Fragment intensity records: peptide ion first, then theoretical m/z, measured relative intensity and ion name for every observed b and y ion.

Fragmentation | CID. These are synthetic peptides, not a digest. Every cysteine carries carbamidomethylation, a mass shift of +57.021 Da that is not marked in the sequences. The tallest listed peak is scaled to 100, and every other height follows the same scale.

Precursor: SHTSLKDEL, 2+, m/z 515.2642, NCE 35
207.093   4 "b4^2"; 225.098   59 "b2";
261.145   2 "y2"; 263.635   1 "b5^2";
309.179   3 "y5^2"; 326.146   18 "b3";
376.171   6 "y3"; 385.196   11 "b7^2";
403.219   3 "y7^2"; 413.178   2 "b4";
449.717   100 "b8^2"; 471.748   16 "y8^2";
504.266   12 "y4"; 526.262   7 "b5";
617.350   5 "y5"; 654.357   7 "b6";
704.383   39 "y6"; 769.384   11 "b7";
805.430   82 "y7"; 898.427   7 "b8"

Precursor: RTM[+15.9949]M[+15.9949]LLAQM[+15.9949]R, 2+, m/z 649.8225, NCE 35
258.156   8 "b2"; 322.154   18 "y2";
389.701   16 "b6^2"; 405.191   23 "b3";
447.730   7 "y7^2"; 450.213   9 "y3";
489.249   25 "b8^2"; 521.248   31 "y8^2";
521.250   31 "y4"; 552.227   20 "b4";
562.767   89 "b9^2"; 634.334   39 "y5";
665.311   11 "b5"; 747.418   26 "y6";
778.395   100 "b6"; 849.432   81 "b7";
894.454   8 "y7"; 977.491   80 "b8";
1124.526   68 "b9"; 1142.537   36 "y9"

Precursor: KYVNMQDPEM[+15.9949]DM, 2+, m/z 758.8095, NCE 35
265.085   3 "y2"; 292.166   3 "b2";
391.234   11 "b3"; 412.121   10 "y3";
440.205   1 "b7^2"; 505.277   5 "b4";
541.163   3 "y4"; 553.253   2 "b9^2";
626.770   16 "b10^2"; 636.317   17 "b5";
638.216   86 "y5"; 684.284   40 "b11^2";
753.243   1 "y6"; 764.376   6 "b6";
879.403   100 "b7"; 881.302   16 "y7";
976.456   3 "b8"; 1012.342   11 "y8";
1105.498   14 "b9"; 1126.385   23 "y9";
1225.453   3 "y10"; 1252.534   10 "b10";
1367.561   1 "b11"; 1388.517   1 "y11"

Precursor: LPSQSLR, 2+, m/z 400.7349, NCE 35
175.119   1 "y1"; 211.144   12 "b2";
252.150   1 "y4^2"; 288.203   1 "y2";
295.666   4 "y5^2"; 298.176   1 "b3";
344.193   100 "y6^2"; 375.235   5 "y3";
426.235   1 "b4"; 503.294   3 "y4";
513.267   1 "b5"; 590.326   30 "y5";
626.351   1 "b6"; 687.378   14 "y6"

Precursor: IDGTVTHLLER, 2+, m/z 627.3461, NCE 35
175.119   1 "y1"; 229.118   3 "b2";
286.140   2 "b3"; 304.162   4 "y2";
334.198   1 "y5^2"; 384.722   3 "y6^2";
387.187   2 "b4"; 417.246   9 "y3";
419.227   1 "b8^2"; 434.256   3 "y7^2";
475.769   1 "b9^2"; 484.780   3 "y8^2";
486.256   2 "b5"; 513.291   100 "y9^2";
530.330   13 "y4"; 540.290   1 "b10^2";
570.804   24 "y10^2"; 587.304   1 "b6";
667.389   22 "y5"; 724.362   4 "b7";
768.436   48 "y6"; 837.446   5 "b8";
867.505   16 "y7"; 950.531   4 "b9";
968.552   2 "y8"; 1025.574   7 "y9";
1079.573   5 "b10"; 1140.601   2 "y10"

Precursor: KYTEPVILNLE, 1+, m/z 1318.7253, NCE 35
375.187   1 "y3"; 393.213   2 "b3";
488.271   3 "y4"; 522.256   5 "b4";
601.356   4 "y5"; 619.309   2 "b5";
700.424   6 "y6"; 718.377   16 "b6";
797.477   36 "y7"; 831.461   45 "b7";
926.519   17 "y8"; 944.545   62 "b8";
1027.567   2 "y9"; 1058.588   35 "b9";
1171.672   100 "b10"; 1190.630   6 "y10"

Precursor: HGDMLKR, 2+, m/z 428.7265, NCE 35
175.119   34 "y1"; 195.088   25 "b2";
221.081   1 "b4^2"; 274.173   2 "y4^2";
303.214   5 "y2"; 310.115   21 "b3";
331.686   1 "y5^2"; 341.671   1 "b6^2";
360.197   16 "y6^2"; 416.298   9 "y3";
441.155   6 "b4"; 547.338   39 "y4";
554.239   25 "b5"; 662.365   39 "y5";
682.334   28 "b6"; 719.387   100 "y6"